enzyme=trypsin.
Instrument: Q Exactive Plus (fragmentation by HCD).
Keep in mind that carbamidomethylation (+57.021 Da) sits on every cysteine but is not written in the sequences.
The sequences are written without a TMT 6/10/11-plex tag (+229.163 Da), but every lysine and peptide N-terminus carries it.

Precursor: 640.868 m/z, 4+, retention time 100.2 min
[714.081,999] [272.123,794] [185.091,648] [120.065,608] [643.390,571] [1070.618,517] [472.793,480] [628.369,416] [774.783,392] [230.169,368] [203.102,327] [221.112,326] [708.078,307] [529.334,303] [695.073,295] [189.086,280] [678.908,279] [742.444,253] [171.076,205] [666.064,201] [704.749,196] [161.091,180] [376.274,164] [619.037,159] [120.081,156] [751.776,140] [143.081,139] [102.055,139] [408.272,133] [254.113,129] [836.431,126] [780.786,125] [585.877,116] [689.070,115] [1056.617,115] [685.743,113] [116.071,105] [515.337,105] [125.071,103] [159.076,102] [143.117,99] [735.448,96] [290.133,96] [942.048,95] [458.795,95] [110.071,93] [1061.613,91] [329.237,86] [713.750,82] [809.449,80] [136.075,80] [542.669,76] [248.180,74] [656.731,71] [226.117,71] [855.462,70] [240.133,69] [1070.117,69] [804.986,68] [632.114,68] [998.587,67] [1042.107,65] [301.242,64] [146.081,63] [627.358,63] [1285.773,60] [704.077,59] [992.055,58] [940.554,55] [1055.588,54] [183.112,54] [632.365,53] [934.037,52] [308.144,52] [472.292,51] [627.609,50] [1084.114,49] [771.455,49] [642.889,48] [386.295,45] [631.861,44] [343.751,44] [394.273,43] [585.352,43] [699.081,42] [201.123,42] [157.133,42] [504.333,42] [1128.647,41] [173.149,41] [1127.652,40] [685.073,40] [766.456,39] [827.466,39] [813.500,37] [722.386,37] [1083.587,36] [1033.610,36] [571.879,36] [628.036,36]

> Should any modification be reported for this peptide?
Nope.

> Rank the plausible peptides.
VKEEIIDAIRQELSGISTT (prob. 99%)

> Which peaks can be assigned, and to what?
y1 120.065, y2 221.112, y3 308.144, b1 329.237, b2(2+) 343.751, b3(2+) 408.272, b4(2+) 472.793, b5(2+) 529.334, b6(2+) 585.877, b7 1285.773, b7(2+) 643.390, b8(2+) 678.908, b9(2+) 735.448, b10(2+) 813.500, b10(3+) 542.669, b11(3+) 585.352, b12(2+) 942.048, b12(3+) 628.369, b13(2+) 998.587, b13(3+) 666.064, b14(2+) 1042.107, b14(3+) 695.073, b15(2+) 1070.618, b15(3+) 714.081, b16(3+) 751.776, b17(3+) 780.786, y1-18 102.055, y2-18 203.102, y3-18 290.133, b10-17(2+) 804.986, b15-18(2+) 1061.613, a1 301.242, int. ST-28 161.091, int. ST-18 171.076, int. LS-18 183.112, int. ST 189.086, int. LS 201.123, tag ion 230.169

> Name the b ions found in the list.
b1, b2, b3, b4, b5, b6, b7, b8, b9, b10, b11, b12, b13, b14, b15, b16 and b17.

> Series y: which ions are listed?
y1, y2 and y3.